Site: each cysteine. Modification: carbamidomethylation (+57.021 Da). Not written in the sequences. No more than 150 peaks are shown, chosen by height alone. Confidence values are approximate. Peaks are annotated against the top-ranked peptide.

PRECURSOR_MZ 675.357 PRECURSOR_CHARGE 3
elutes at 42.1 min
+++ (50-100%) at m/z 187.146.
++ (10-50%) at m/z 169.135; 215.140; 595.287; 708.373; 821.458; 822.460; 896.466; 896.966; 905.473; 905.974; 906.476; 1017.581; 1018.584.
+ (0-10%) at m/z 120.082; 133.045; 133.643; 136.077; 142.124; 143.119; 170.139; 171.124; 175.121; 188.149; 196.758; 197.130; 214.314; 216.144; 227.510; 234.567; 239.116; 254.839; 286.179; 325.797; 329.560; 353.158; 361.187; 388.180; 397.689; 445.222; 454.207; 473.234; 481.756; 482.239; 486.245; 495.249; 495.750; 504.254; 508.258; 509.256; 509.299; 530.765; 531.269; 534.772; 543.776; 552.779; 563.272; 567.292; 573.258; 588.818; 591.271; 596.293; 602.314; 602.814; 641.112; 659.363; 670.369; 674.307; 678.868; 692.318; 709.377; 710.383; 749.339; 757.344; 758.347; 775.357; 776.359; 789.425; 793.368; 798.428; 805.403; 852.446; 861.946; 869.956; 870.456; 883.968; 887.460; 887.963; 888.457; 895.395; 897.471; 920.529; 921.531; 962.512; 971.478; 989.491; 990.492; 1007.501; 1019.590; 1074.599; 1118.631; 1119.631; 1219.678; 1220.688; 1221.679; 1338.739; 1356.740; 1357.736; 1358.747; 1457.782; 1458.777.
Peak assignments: y1+ +R at 175.12; y3+ +GE at 361.19; y4+ +F at 508.26; y5+ +S at 595.29; y6+ +L at 708.37; y7+ +L at 821.46; y8+ +V at 920.53; y9+ +P at 1017.58; y9++ at 509.30; y10+ +T at 1118.63; y11+ +T at 1219.68; y12+ +H at 1356.74; y12++ at 678.87; y13+ +T at 1457.78; y16++ +GSH at 869.96; y17++ +A at 905.47; b2+ +TI at 215.14; b3+ +A at 286.18; b6+ +GSH at 567.29; b8+ +TH at 805.40; b10+ +TT at 1007.50; b10++ at 504.25; b11++ +P at 552.78; b12++ +V at 602.31; y12-H2O+ at 1338.74; y17-H2O++ at 896.47; b2-H2O+ at 197.13; b10-H2O+ at 989.49; b10-H2O++ at 495.25; b11-H2O++ at 543.78; a2+ at 187.15; int. HT at 239.12; int. AGSH at 353.16; imm(F) at 120.08; a2+ isotope at 188.15; b2+ isotope at 216.14; b10-H2O++ isotope at 495.75; y4+ isotope at 509.26; y5+ isotope at 596.29; b12++ isotope at 602.81; y6+ isotope at 709.38; y6+ 2nd isotope at 710.38; y7+ isotope at 822.46; y16++ isotope at 870.46; y17-H2O++ isotope at 896.97; y17-H2O++ 2nd isotope at 897.47; y17++ isotope at 905.97; y17++ 2nd isotope at 906.48; y8+ isotope at 921.53; b10-H2O+ isotope at 990.49; y9+ isotope at 1018.58; y9+ 2nd isotope at 1019.59; y10+ isotope at 1119.63; y11+ isotope at 1220.69; y12+ isotope at 1357.74; y12+ 2nd isotope at 1358.75; y13+ isotope at 1458.78
Match: TIAGSHTHTTPVLLSFGER (99%)
PTMs: none; Elemental formula: C89H142N26O28; Theoretical neutral mass: 2023.0487 Da; Matched intensity: 80%; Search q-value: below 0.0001; Neutral mass: 2023.049 Da; Order taken from the database: T1-I2, G4-H6, G17-E18

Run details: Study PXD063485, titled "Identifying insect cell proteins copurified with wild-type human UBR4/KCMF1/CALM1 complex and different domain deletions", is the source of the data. Derived from Trichoplusia ni. The protease used was trypsin. Instrument used: Orbitrap Exploris 480. Fragmentation used: HCD.